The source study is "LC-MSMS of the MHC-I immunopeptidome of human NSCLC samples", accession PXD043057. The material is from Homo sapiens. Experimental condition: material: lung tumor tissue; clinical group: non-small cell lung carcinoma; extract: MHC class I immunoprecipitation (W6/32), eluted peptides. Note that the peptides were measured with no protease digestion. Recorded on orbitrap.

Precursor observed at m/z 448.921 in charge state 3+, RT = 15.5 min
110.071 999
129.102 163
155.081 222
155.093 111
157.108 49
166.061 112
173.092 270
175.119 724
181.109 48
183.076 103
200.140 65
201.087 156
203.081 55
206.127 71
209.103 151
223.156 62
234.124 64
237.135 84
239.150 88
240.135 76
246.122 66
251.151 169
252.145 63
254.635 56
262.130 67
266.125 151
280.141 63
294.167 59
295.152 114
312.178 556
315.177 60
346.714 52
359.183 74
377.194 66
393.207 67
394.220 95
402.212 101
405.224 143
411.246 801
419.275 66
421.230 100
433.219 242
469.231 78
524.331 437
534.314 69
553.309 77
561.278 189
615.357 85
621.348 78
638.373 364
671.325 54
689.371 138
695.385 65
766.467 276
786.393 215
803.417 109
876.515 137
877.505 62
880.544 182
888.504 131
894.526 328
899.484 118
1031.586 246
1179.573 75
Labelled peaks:
imm. H	110.071
y1-H2O	157.108
a2	173.092
y1	175.119
b2-H2O	183.076
b2	201.087
y3(2+)	206.127
int LH-CO	223.156
int VH	237.135
int LH	251.151
int HQ	266.125
y2-H2O	294.167
y2-NH3	295.152
y2	312.178
y3-NH3	394.220
b7-H2O(2+)	402.212
y3	411.246
b4-H2O	433.219
y4	524.331
b5-H2O	561.278
y5-NH3	621.348
y5	638.373
b6-H2O	689.371
y6	766.467
b7-H2O	803.417
y7-NH3	877.505
y7	894.526
y8	1031.586
Rank 1: EALHQKNIVHR [confident, 99%]
Calculated monoisotopic mass: 1343.7422 Da; Bonds covered: 9 of 10; From protein: Serine/threonine-protein kinase 40 (STK40, Q8N2I9); Location: 186-196; Protein's organism: Homo sapiens; Observed mass: 1343.741 Da; Order not fixed by the main ion series: E1-A2